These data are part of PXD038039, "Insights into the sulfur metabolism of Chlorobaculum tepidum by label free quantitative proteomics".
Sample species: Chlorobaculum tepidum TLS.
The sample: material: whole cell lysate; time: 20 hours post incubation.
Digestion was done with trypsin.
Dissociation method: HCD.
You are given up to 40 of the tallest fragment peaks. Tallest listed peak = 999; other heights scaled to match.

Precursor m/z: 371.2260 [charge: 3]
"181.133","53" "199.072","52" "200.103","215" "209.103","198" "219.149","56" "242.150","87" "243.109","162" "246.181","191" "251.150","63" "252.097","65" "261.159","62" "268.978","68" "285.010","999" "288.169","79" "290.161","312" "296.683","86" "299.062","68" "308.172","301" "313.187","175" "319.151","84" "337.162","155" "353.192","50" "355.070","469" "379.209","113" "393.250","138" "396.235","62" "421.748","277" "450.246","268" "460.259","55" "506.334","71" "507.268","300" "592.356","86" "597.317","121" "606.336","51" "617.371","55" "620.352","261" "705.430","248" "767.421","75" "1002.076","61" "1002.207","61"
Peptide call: VGLHAQIFVK
Reliability: 0.99
Chemical formula: C53H86N14O12 | Calculated mass: 1110.6550 Da | Matched intensity: 16% | Bond coverage: 5 of 9 | Source protein: DNA-directed RNA polymerase subunit beta' (rpoC, Q8KG14) | Taxon: Chlorobaculum tepidum | Order taken from the database: V1-L3, A5-Q6, V9-K10
Peak labels: 246.18 (y2) | 393.25 (y3) | 421.75 (y7++) | 506.33 (y4) | 606.34 (b6) | 617.37 (y5-NH3) | 705.43 (y6)